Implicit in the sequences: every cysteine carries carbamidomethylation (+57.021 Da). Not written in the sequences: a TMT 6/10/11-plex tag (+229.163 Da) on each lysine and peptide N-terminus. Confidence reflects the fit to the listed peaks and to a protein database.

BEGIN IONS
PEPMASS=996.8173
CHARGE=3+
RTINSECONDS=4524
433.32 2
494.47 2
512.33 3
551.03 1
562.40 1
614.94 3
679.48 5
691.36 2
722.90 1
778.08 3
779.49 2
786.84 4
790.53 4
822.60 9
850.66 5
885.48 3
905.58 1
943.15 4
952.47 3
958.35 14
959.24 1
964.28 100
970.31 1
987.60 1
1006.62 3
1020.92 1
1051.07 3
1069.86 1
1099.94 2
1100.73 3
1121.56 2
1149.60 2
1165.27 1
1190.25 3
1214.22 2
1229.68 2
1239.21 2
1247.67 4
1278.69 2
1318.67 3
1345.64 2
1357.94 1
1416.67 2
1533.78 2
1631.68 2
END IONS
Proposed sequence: none found
Measured neutral mass: 2987.430 Da

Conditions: Species of origin: Homo sapiens. The sample: run type: fraction series; strain: Jurkat; material: cells; health: T-cell acute lymphoblastic leukemia cell line; time: 4 hours; tmt channels: vehicle (DMSO) x3, ALV1 1 µM, ALV2 1 µM; fraction: 8. Digested with trypsin. MS2 spectra: CID, acquired on Orbitrap Fusion Lumos. Low-resolution MS/MS; allow 0.5 m/z on fragment masses.